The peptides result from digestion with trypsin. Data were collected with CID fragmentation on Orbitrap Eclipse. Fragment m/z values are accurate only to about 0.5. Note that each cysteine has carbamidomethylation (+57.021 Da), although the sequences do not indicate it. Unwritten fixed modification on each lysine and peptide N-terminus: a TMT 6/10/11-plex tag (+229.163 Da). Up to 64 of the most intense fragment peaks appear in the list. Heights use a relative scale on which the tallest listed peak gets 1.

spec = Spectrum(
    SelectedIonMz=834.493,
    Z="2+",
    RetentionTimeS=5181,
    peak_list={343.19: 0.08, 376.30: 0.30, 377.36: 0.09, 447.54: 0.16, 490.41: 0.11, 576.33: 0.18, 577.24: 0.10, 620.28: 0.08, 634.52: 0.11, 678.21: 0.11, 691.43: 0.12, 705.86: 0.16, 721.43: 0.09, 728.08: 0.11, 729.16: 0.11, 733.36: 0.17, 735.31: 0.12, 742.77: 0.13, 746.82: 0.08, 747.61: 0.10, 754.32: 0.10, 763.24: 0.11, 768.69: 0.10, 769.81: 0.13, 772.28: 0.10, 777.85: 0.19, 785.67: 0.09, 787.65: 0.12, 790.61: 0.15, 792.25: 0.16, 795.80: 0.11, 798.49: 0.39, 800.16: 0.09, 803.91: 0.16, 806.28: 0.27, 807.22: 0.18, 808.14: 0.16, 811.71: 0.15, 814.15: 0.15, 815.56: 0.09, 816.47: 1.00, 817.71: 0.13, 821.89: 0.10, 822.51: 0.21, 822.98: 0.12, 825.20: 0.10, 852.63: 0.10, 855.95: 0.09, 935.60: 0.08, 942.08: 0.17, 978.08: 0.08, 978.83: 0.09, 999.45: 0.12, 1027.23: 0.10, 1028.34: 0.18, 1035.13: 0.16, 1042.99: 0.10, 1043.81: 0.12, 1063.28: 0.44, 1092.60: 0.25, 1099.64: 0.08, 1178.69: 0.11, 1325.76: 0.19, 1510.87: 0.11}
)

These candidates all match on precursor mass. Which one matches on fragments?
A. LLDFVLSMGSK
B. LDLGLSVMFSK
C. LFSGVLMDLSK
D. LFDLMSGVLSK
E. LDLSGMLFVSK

C, i.e. LFSGVLMDLSK. Matched b and y ion counts: 4 for A, 3 for B, 13 for C, 8 for D and 4 for E.

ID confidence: almost certain, 99%
Fragment matches:
b1 343.19
y1 376.30
y1 iso1 377.36
b2 490.41
y3 576.33
b4 634.52
y4 691.43
b5 733.36
y5 822.51
y6 935.60
b8 1092.60
y9 1178.69
y10 1325.76